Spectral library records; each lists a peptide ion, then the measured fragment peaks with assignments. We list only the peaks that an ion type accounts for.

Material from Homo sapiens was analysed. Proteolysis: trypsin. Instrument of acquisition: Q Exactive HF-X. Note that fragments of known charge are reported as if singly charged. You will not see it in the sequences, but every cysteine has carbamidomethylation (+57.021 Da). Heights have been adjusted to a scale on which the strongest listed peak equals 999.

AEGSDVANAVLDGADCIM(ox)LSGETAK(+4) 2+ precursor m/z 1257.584
201.088: 62 b2
201.124: 67 int(LS)
323.222: 69 y3
442.158: 63 b5-H2O
460.170: 113 b5
509.284: 129 y5
531.239: 93 a6
541.223: 95 b6-H2O
559.243: 120 b6
596.317: 170 y6
630.275: 145 b7
709.415: 120 y7
726.313: 78 b8-H2O
727.293: 112 b8-NH3
744.317: 95 b8
792.434: 70 y8-CH4SO
798.326: 171 b9-NH3
815.360: 268 b9
856.440: 156 y8
897.395: 82 b10-NH3
914.419: 89 b10
915.424: 90 b10 isotope
969.521: 73 y9
1129.547: 132 y10
1244.577: 177 y11
1308.636: 140 y13-CH4SO
1372.637: 625 y13
1423.664: 170 y14-CH4SO
1487.669: 532 y14
1536.747: 449 y15-CH4SO
1600.748: 999 y15
1635.822: 148 y16-CH4SO
1699.804: 477 y16
1706.854: 132 y17-CH4SO
1770.849: 153 y17
1820.895: 159 y18-CH4SO
1884.899: 153 y18
1891.945: 158 y19-CH4SO
1955.924: 168 y19
Estimated confidence: almost certain